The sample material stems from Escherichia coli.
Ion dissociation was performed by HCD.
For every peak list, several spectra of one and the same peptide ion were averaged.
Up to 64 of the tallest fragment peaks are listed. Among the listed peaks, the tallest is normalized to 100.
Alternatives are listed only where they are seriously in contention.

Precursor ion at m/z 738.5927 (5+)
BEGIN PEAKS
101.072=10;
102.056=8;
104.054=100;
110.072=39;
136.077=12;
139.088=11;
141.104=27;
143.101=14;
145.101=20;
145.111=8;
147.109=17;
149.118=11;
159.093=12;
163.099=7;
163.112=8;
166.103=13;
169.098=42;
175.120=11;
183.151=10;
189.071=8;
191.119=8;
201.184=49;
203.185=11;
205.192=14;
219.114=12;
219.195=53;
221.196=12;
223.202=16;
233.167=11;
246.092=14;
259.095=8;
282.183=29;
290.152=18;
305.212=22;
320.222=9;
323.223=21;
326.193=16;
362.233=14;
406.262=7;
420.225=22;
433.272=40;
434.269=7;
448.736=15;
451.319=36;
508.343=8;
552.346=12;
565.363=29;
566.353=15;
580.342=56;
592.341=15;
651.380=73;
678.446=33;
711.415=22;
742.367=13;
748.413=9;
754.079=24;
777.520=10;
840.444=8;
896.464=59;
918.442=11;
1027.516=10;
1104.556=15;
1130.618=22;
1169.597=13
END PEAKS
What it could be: {"[iTRAQ8plex]-GAFAMGGMAAFIPSK[iTRAQ8plex]DEEHNNQVLNK[iTRAQ8plex]": 0.90}
Modified residues: an iTRAQ 8-plex tag on the N-terminus, an iTRAQ 8-plex tag on K15 and an iTRAQ 8-plex tag on K26 | Elemental formula: C141[13C]21H258N43[15N]3O47S2 | Calculated monoisotopic mass: 3687.9269 Da | Matched intensity: 51% | From protein: Malate synthase A (aceB, P08997) | Location: 323-348
Assigned peaks: 101.072 = imm(Q) | 102.056 = imm(E) | 104.054 = imm(M) | 110.072 = imm(H) | 189.071 = int MG | 191.119 = int AF-CO | 219.114 = int AF | 246.092 = int MGG | 259.095 = int EE | 290.152 = int AFA | 305.212 = tag ion | 362.233 = b1 | 433.272 = b2 | 434.269 = b2 13C | 451.319 = y1 | 552.346 = a3 | 565.363 = y2 | 580.342 = b3 | 651.380 = b4 | 678.446 = y3 | 754.079 = y14 3+ | 777.520 = y4 | 896.464 = b7 | 1027.516 = b8 | 1130.618 = y14 2+